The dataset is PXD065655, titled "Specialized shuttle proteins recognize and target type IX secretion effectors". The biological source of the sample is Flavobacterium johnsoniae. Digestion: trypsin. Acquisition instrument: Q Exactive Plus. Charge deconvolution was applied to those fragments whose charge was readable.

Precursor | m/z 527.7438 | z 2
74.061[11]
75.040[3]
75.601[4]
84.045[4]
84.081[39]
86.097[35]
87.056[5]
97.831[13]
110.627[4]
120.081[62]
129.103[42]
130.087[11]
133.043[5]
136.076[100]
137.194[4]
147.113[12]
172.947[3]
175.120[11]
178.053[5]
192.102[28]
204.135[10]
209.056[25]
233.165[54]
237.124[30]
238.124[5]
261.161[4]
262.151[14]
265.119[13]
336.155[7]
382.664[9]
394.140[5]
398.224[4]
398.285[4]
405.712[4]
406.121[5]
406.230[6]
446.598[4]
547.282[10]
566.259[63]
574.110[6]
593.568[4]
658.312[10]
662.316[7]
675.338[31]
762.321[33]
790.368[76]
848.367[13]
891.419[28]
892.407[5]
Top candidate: YTDQD(+57.02)ISR
Certainty: favoured
Observed mass: 1053.473 Da
Labelled peaks: 175.120: y1, 262.151: y2, 547.282: y4, 675.338: y5, 790.368: y6, 891.419: y7, 265.119: b2, 658.312: y5-NH3, 237.124: a2, 74.061: immonium T, 84.045: immonium Q-NH3, 86.097: immonium L/I, 136.076: immonium Y